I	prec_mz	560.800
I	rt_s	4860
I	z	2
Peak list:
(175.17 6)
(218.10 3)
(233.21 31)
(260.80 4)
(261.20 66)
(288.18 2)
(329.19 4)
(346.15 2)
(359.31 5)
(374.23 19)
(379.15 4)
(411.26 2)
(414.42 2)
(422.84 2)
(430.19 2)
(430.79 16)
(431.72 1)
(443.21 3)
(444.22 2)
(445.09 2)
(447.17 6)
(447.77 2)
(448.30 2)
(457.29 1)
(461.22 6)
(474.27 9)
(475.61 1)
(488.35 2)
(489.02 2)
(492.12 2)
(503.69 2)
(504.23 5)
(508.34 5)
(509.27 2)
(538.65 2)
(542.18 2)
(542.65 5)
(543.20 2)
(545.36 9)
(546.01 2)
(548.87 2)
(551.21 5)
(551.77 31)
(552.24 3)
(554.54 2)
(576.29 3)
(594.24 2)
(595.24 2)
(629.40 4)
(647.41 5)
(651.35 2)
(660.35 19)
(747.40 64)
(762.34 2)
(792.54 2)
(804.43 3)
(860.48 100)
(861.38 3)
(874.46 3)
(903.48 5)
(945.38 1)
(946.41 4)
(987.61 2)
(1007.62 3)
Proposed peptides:
  LFISDADALR (99%)
Mods: none; Monoisotopic mass: 1119.5924 Da; Share of listed intensity explained: 79%; Protein's organism: Prymnesium parvum; Residues the ladder does not order: A8-L9
Interpreted peaks: {"y1": 175.17, "y3": 359.31, "y4": 474.27, "y5": 545.36, "y6": 660.35, "y7": 747.40, "y8": 860.48, "y8²⁺": 430.79, "y9": 1007.62, "b2": 261.20, "b3": 374.23, "b4": 461.22, "b5": 576.29, "b6": 647.41, "b7": 762.34, "b9": 946.41, "b4-H2O": 443.21, "b6-H2O": 629.40, "a2": 233.21, "precursor-H2O²⁺": 551.77, "y8+i": 861.38}

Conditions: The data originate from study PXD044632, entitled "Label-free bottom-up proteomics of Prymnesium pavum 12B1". The origin of the sample is Prymnesium parvum. Sample details: strain: 12B1; material: lyophilized cell pellet; extract: tryptic peptides (urea/SDS lysate). Enzyme used for proteolysis: trypsin. The peptide ions were fragmented by CID; the mass spectrometer was Orbitrap Fusion. Expect fragment mass errors of up to 0.5 m/z.